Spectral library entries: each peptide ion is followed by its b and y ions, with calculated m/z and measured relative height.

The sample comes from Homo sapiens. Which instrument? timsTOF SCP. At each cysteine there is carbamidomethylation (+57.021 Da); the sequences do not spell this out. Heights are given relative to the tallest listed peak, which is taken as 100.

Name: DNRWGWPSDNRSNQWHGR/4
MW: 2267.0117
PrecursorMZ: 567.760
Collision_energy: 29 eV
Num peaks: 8
369.199 65 y(3)
500.225 74 b(8)^2
629.279 31 b(5)
678.811 100 y(11)^2
727.338 96 y(12)^2
797.380 56 y(6)
815.358 25 b(6)
857.377 40 b(14)^2

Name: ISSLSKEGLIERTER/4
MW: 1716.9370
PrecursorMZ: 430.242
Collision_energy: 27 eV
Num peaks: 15
304.162 24 y(2)
401.239 89 b(4)
402.222 46 y(6)^2
405.209 22 y(3)
458.261 20 b(9)^2
487.275 16 y(8)^2
488.271 32 b(5)
551.796 46 y(9)^2
561.310 37 y(4)
615.844 100 y(10)^2
659.360 98 y(11)^2
690.353 37 y(5)
715.902 48 y(12)^2
772.420 22 b(14)^2
803.437 14 y(6)

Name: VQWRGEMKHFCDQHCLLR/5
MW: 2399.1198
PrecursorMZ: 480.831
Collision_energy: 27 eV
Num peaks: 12
288.203 35 y(2)
349.692 46 y(5)^2
401.287 45 y(3)
471.235 8 y(7)^2
551.250 19 y(8)^2
561.318 100 y(4)
624.784 37 y(9)^2
693.314 69 y(10)^2
698.377 58 y(5)
826.435 24 y(6)
941.462 29 y(7)
1101.493 28 y(8)

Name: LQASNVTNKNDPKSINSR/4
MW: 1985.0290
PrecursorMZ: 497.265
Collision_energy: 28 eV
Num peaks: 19
262.151 28 y(2)
313.187 35 b(3)
352.706 36 y(6)^2
376.194 28 y(3)
401.233 81 y(7)^2
489.278 27 y(4)
514.262 5 b(5)
515.767 31 y(9)^2
576.310 100 y(5)
579.815 32 y(10)^2
641.823 34 b(12)^2
687.360 26 y(12)^2
704.405 20 y(6)
714.378 26 b(7)
793.916 40 y(14)^2
801.458 50 y(7)
872.950 24 y(16)^2
916.485 19 y(8)
1030.528 30 y(9)

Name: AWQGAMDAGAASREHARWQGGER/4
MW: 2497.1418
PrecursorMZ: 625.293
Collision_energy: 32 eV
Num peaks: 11
258.124 100 b(2)
386.182 51 b(3)
443.204 100 b(4)
480.244 79 y(8)^2
546.263 52 y(5)
548.773 65 y(9)^2
613.295 75 y(10)^2
645.281 42 b(6)
691.345 69 y(11)^2
732.342 26 y(6)
834.409 59 y(15)^2

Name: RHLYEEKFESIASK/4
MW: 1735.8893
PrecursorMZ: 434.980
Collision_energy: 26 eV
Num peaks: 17
234.145 31 y(2)
294.167 100 b(2)
305.182 37 y(3)
350.182 50 b(5)^2
407.251 63 b(3)
414.704 46 b(6)^2
455.256 40 y(8)^2
478.751 28 b(7)^2
505.298 15 y(5)
552.285 40 b(8)^2
570.315 28 b(4)
616.807 40 b(9)^2
634.341 44 y(6)
660.323 36 b(10)^2
699.357 14 b(5)
781.409 17 y(7)
828.400 33 b(6)

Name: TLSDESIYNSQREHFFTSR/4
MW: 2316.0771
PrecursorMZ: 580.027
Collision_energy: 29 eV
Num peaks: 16
262.151 91 y(2)
363.199 85 y(3)
417.198 22 b(4)
462.222 52 y(7)^2
510.267 31 y(4)
604.302 74 y(9)^2
647.818 57 y(10)^2
657.336 44 y(5)
704.839 100 y(11)^2
746.357 63 b(7)
786.371 94 y(12)^2
794.394 55 y(6)
842.913 93 y(13)^2
886.429 55 y(14)^2
950.950 43 y(15)^2
1008.464 62 y(16)^2

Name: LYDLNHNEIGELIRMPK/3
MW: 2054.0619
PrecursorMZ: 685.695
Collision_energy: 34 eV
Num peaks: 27
244.166 57 y(2)
277.155 50 b(2)
375.206 49 y(3)
392.182 100 b(3)
443.763 68 y(7)^2
472.273 62 y(8)^2
500.230 55 b(8)^2
528.815 47 y(9)^2
531.307 55 y(4)
556.772 35 b(9)^2
593.337 61 y(10)^2
619.309 58 b(5)
644.391 27 y(5)
650.358 45 y(11)^2
718.888 33 y(12)^2
756.367 38 b(6)
757.475 38 y(6)
775.909 41 y(13)^2
832.451 49 y(14)^2
840.939 58 b(14)^2
870.410 60 b(7)
886.518 56 y(7)
889.965 42 y(15)^2
943.539 92 y(8)
971.496 47 y(16)^2
999.453 55 b(8)
1056.623 8 y(9)

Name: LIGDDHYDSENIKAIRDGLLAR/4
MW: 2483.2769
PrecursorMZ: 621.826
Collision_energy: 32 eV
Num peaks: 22
227.175 40 b(2)
359.240 67 y(3)
457.283 68 y(8)^2
492.801 40 y(9)^2
514.251 52 b(5)
529.346 76 y(5)
556.849 70 y(10)^2
613.391 100 y(11)^2
644.373 22 y(6)
651.310 49 b(6)
670.412 54 y(12)^2
686.804 27 b(12)^2
734.933 72 y(13)^2
778.449 68 y(14)^2
786.370 39 b(14)^2
800.474 31 y(7)
835.963 46 y(15)^2
917.495 57 y(16)^2
978.477 52 b(17)^2
984.595 39 y(9)
986.024 66 y(17)^2
1043.537 69 y(18)^2

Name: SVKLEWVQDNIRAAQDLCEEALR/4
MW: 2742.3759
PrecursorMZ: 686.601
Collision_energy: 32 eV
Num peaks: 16
315.203 34 b(3)
359.240 65 y(3)
389.182 68 y(6)^2
421.742 73 b(7)^2
488.283 66 y(4)
543.285 55 b(9)^2
557.329 43 b(5)
617.325 69 y(5)
743.409 79 b(6)
777.356 100 y(6)
842.477 46 b(7)
869.965 36 b(15)^2
887.431 76 y(15)^2
927.479 44 b(16)^2
951.460 77 y(16)^2
984.021 17 b(17)^2

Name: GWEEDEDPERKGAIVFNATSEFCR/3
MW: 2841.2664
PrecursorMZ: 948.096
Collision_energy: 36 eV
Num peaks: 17
244.108 24 b(2)
373.151 100 b(3)
502.193 24 b(4)
611.261 43 y(4)
617.220 34 b(5)
698.293 33 y(5)
736.354 12 y(13)^2
746.263 9 b(6)
750.323 72 b(13)^2
799.340 59 y(6)
806.866 61 b(14)^2
856.400 56 b(15)^2
870.377 98 y(7)
929.934 9 b(16)^2
984.420 94 y(8)
1113.534 57 y(19)^2
1131.489 39 y(9)